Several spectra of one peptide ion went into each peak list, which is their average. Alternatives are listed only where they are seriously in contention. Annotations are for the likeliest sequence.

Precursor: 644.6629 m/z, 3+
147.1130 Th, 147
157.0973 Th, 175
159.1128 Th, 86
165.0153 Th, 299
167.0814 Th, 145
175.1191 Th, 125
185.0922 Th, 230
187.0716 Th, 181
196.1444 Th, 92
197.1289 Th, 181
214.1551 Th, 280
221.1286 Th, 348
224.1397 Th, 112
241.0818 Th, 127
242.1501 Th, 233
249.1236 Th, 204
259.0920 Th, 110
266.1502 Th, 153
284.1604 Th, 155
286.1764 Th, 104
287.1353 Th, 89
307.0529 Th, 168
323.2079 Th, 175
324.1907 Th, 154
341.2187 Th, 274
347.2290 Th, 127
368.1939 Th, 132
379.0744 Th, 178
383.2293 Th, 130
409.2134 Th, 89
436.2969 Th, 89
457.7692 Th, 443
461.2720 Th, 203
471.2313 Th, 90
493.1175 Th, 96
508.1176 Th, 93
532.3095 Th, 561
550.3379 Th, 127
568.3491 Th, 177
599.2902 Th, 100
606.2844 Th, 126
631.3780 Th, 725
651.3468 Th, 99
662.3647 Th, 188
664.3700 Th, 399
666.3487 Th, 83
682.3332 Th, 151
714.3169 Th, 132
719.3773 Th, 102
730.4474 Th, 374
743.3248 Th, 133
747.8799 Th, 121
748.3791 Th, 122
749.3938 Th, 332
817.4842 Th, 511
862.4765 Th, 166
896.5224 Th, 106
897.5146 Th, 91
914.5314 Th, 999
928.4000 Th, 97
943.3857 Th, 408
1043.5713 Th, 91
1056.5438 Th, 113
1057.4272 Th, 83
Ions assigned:
m/z 147.11: y1
m/z 347.23: y3
m/z 461.27: y4
m/z 532.31: y5
m/z 631.38: y6
m/z 730.45: y7
m/z 817.48: y8
m/z 914.53: y9
m/z 457.77: y9²⁺
m/z 1043.57: y10
m/z 242.15: b2
m/z 341.22: b3
m/z 568.35: b5
m/z 896.52: y9-H2O
m/z 224.14: b2-H2O
m/z 323.21: b3-H2O
m/z 324.19: b3-NH3
m/z 436.30: b4-H2O
m/z 550.34: b5-H2O
m/z 214.16: a2
m/z 157.10: internal PS-CO
m/z 167.08: internal PS-H2O
m/z 185.09: internal PS
m/z 187.07: internal GE
m/z 241.08: internal EE-H2O
m/z 259.09: internal EE
m/z 266.15: internal PSV-H2O
m/z 284.16: internal PSV
m/z 286.18: internal SVV
m/z 287.14: internal ANT
m/z 383.23: internal PSVV
m/z 897.51: y9-H2O+i
Proposed peptide: QIVLNC[+31.9898]GEEPSVVANTVK
Probability: 99%
Modifications: dioxidation on C6; Formula: C81H138N22O30S; Bond coverage: 12 of 17; Species: Escherichia coli

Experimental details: The sample originates from Escherichia coli. Fragmentation was carried out by HCD.